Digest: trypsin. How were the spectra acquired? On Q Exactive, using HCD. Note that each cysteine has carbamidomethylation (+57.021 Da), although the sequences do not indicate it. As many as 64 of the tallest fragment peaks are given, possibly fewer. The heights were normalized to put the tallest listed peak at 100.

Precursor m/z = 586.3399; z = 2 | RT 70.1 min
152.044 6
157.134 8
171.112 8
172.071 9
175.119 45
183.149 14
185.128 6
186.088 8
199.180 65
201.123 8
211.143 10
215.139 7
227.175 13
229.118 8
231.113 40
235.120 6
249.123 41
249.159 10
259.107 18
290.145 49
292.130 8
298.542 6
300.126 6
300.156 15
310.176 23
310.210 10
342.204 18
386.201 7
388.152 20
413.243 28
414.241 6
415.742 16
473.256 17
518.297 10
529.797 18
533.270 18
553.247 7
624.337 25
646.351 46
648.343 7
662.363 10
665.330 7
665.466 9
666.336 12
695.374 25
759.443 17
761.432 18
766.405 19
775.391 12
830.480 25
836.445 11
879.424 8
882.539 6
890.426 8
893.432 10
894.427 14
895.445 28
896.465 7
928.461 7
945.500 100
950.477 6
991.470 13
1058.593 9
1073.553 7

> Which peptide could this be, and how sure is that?
IIDAIIKDDR
Confidence in the match: 0.99

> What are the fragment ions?
internal-AI-CO 157.134; y1 175.119; internal-AI 185.128; a2 199.180; internal-ID-CO 201.123; b2 227.175; internal-ID 229.118; y2 290.145; internal-IDA 300.156; b3 342.204; y3-NH3 388.152; b4 413.243; y7++ 415.742; y8++ 473.256; y9++ 529.797; y4 533.270; y5 646.351; y6 759.443; y7 830.480; b8 882.539; y8-NH3 928.461; y8 945.500; y9 1058.593

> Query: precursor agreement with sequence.
The calculated m/z comes out at 586.3377, for an error of +3.8 ppm.

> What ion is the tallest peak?
m/z 945.500 is identified as y8, representing the last 8 residues (DAIIKDDR), charge 1+.